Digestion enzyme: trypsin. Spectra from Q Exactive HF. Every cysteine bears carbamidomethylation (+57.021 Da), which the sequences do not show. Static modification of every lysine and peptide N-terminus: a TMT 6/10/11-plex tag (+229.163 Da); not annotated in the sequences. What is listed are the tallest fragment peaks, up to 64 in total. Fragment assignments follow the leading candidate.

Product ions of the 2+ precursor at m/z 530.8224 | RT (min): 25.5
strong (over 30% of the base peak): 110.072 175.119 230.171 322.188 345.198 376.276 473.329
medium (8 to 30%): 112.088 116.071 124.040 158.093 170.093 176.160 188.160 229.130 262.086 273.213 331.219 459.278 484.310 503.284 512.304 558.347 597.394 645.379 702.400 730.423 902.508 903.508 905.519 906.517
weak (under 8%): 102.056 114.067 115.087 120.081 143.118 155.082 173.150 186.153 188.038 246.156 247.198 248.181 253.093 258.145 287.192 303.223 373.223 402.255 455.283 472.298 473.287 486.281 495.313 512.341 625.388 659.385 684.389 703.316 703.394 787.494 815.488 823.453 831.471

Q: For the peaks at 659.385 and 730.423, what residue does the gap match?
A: It works out to 71.038, which fits alanine (A) (residue mass 71.037).

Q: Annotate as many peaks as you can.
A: 175.119 is y(1) +R, 246.156 is y(2) +A, 659.385 is y(7), 730.423 is y(8) +A, 331.219 is b(1) +T, 402.255 is b(2) +A, 459.278 is b(3) +G, 558.347 is b(4) +V, 645.379 is b(5) +S, 702.400 is b(6) +G, 815.488 is b(7) +L, 158.093 is y(1)-NH3, 229.130 is y(2)-NH3, 684.389 is b(6)-H2O, 303.223 is a(1), 787.494 is a(7), 258.145 is internal SGL, 112.088 is Imm-R-NH3, 230.171 is intact tag

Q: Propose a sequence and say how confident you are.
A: TAGVSGLAR (confident)

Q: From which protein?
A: E3 ubiquitin-protein ligase TRIP12 (Trip12, G5E870), residues 1100 to 1108.

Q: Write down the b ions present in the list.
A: b1, b2, b3, b4, b5, b6 and b7.

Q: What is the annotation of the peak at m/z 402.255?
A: m/z 402.255 is identified as b(2), representing the first 2 residues (TA), charge 1+.